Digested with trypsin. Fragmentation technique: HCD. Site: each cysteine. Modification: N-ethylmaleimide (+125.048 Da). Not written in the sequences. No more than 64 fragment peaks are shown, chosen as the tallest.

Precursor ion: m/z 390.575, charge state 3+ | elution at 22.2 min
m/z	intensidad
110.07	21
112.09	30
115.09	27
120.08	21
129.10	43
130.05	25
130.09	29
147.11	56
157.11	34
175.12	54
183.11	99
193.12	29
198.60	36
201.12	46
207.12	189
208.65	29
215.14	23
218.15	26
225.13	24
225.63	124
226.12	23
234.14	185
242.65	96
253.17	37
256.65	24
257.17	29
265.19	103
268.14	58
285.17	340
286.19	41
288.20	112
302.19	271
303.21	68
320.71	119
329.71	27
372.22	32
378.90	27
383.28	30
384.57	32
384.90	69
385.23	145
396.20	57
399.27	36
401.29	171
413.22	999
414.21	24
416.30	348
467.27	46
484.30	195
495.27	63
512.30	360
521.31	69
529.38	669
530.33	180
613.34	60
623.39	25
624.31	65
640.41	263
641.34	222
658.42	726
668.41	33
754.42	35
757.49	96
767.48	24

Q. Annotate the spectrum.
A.
m/z 413.22: b3
m/z 658.42: y5
m/z 529.38: y4
m/z 512.30: b4
m/z 416.30: y3
m/z 285.17: b2
m/z 640.41: y5-H2O
m/z 641.34: b5
m/z 484.30: a4
m/z 207.12: b3 2+
m/z 385.23: a3
m/z 320.71: y5-H2O 2+
m/z 265.19: y4 2+
m/z 757.49: y6
m/z 384.90: p-NH3 3+
m/z 303.21: y2
m/z 624.31: b5-NH3
m/z 495.27: b4-NH3
m/z 613.34: a5
m/z 268.14: b2-NH3
m/z 396.20: b3-NH3
m/z 147.11: y1
m/z 129.10: y1-H2O
m/z 286.19: y2-NH3
m/z 399.27: y3-NH3
m/z 198.60: b3-NH3 2+
m/z 754.42: b6
m/z 384.57: p-H2O 3+
m/z 383.28: internal LLR
m/z 112.09: Imm-R-NH3
m/z 130.09: y1-NH3
m/z 208.65: y3 2+
m/z 257.17: a2
m/z 329.71: y5 2+
m/z 256.65: b4 2+

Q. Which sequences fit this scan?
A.
1. RQQVELLRK: 99%

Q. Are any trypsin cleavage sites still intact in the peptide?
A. The count is 2, after R1 and R8.

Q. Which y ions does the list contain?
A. y1, y2, y3, y4, y5 and y6.

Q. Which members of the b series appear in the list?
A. b2, b3, b4, b5 and b6.